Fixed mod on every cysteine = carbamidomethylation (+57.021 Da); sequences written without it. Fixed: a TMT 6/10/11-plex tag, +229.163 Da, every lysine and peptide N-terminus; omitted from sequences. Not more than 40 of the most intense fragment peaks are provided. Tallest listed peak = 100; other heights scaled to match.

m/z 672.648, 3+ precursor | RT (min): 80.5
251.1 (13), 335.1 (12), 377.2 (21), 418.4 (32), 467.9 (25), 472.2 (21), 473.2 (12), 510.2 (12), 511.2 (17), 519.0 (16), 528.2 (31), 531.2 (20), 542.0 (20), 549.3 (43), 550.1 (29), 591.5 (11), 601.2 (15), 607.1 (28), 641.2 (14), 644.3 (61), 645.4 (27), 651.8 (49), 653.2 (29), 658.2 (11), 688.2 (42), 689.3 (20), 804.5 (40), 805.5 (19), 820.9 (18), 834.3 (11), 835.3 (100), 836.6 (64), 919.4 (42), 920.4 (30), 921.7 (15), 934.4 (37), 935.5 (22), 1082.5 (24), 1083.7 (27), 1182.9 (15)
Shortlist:
  FPGLCN(deam)YVFSEHCR	98%
Chemical formula: C87[13C]4H131N22[15N]O25S2 | Calculated monoisotopic mass: 2014.9232 Da | Bond coverage: 12 of 13 | Source protein: Mucin-5B (MUC5B, Q9HC84) | Order not shown by the fragments: P2-G3
Peaks accounted for: 335.1 (y2), 472.2 (y3), 601.2 (y4), 688.2 (y5), 835.3 (y6), 418.4 (y6²⁺), 934.4 (y7), 467.9 (y7²⁺), 549.3 (y8²⁺), 607.1 (y9²⁺), 377.2 (b1), 531.2 (b3), 644.3 (b4), 804.5 (b5), 919.4 (b6), 1082.5 (b7), 542.0 (b7²⁺), 591.5 (b8²⁺), 921.7 (b13²⁺), 645.4 (b4 iso1), 689.3 (y5 iso1), 805.5 (b5 iso1), 920.4 (b6 iso1), 935.5 (y7 iso1)

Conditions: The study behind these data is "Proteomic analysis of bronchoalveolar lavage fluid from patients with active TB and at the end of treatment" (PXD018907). Biological source: Homo sapiens. Recorded for this sample: material: bronchoalveolar lavage fluid supernatant; mixed groups: active TB pretreatment and end of treatment in one TMT set; extract: albumin and IgG depleted, C18 StageTip fractionated peptides; fraction: fraction 6. Protease for the digest: trypsin. Instrument: Orbitrap Fusion Lumos; fragmentation: CID. Low-resolution MS/MS; allow 0.5 m/z on fragment masses.